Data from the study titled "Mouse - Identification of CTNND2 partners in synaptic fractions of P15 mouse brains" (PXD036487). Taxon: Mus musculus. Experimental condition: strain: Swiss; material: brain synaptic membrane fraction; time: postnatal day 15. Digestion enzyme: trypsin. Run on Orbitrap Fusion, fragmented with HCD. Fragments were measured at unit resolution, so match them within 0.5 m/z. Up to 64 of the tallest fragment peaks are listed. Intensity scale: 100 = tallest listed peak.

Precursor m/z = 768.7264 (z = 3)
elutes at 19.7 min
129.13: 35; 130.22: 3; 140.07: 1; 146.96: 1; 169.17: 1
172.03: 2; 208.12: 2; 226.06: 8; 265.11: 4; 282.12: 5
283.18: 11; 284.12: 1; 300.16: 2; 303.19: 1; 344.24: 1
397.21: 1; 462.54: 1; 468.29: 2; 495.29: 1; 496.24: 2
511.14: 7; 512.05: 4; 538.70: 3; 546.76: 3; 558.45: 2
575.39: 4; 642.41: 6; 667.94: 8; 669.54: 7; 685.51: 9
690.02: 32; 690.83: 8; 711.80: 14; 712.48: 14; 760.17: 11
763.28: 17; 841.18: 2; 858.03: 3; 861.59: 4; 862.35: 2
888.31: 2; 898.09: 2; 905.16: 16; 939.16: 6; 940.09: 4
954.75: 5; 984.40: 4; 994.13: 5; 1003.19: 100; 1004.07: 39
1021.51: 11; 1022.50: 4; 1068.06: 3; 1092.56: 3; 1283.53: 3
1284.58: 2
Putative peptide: GNKPVSYEEAHAPHYIAHRK (very high, 99%)
Theoretical neutral mass: 2303.1559 Da
Precursor error: +0.6 ppm
Bonds covered: 8 of 19
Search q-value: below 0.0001
Protein: Small ribosomal subunit protein uS3m (Mrps24, Q9CQV5)
Species: Mus musculus
Measured neutral mass: 2303.157 Da
Fragment annotation:
- 1003.19: y17 2+
- 129.13: y1-H2O
- 905.16: y15 2+
- 711.80: y18 3+
- 1021.51: y8
- 283.18: b6-H2O 2+ or b3-NH3
- 511.14: y4
- 282.12: b3-H2O
- 1022.50: y8 isotope
- 861.59: y14 2+
- 546.76: y9 2+
- 1283.53: b12
- 1092.56: y9
- 1284.58: b12 isotope
- 300.16: b3
- 888.31: b16-H2O 2+
- 496.24: b5
- 172.03: b2
- 146.96: y1